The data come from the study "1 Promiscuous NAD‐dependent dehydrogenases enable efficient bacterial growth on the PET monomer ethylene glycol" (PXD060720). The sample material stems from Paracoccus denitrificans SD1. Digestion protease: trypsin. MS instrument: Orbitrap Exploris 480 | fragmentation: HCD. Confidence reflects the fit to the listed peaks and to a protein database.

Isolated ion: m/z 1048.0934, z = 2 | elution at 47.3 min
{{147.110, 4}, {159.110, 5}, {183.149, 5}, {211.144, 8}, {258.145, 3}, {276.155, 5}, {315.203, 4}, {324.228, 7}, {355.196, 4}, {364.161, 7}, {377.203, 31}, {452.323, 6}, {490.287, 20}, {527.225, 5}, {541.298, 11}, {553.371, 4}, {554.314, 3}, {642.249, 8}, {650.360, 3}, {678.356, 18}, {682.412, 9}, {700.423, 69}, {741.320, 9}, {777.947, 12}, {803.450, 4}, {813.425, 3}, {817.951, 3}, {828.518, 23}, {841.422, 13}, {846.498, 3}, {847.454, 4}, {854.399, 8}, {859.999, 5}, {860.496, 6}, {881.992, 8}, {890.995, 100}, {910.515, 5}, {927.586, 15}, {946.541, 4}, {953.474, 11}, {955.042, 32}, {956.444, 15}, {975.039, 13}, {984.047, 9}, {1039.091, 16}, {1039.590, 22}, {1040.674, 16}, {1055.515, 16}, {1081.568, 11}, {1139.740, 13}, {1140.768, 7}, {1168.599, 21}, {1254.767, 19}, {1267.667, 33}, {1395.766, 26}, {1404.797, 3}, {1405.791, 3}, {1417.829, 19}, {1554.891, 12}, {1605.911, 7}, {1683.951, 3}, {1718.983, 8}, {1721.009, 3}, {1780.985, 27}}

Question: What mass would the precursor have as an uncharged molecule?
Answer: 2094.172 Da, i.e. (m/z − 1.00728) × 2.

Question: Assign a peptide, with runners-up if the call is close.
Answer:
1. SVKPEHYDVIVKPIITEK 0.99

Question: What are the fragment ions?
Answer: 147.110: y1, 276.155: y2, 377.203: y3, 490.287: y4, 700.423: y6, 828.518: y7, 927.586: y8, 1040.674: y9, 1139.740: y10, 1254.767: y11, 1417.829: y12, 1554.891: y13, 777.947: y13^2, 1780.985: y15, 890.995: y15^2, 955.042: y16^2, 315.203: b3, 541.298: b5, 678.356: b6, 841.422: b7, 956.444: b8, 1055.515: b9, 1168.599: b10, 1267.667: b11, 1395.766: b12, 1605.911: b14, 803.450: b14^2, 1718.983: b15, 859.999: b15^2, 910.515: b16^2, 975.039: b17^2, 258.145: y2-H2O, 682.412: y6-H2O, 881.992: y15-H2O^2, 159.110: a2, 650.360: a6, 813.425: a7, 1039.091: p-H2O^2, 183.149: int PI-CO, 211.144: int PI, 324.228: int PII, 355.196: int KPE, 364.161: int PEH, 452.323: int KPII, 527.225: int PEHY, 554.314: int PIITE, 642.249: int PEHYD, 741.320: int PEHYDV, 860.496: b15^2 isotope, 1039.590: p-H2O^2 isotope

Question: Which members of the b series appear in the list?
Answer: b3, b5, b6, b7, b8, b9, b10, b11, b12, b14, b15, b16 and b17.

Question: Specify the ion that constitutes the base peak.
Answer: mz=890.995; ion=y15^2; description=the last 15 residues (PEHYDVIVKPIITEK), charge 2+

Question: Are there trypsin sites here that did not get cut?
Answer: The peptide contains none.

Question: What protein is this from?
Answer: Large ribosomal subunit protein uL23 (rplW, A1B029), residues 2 to 19.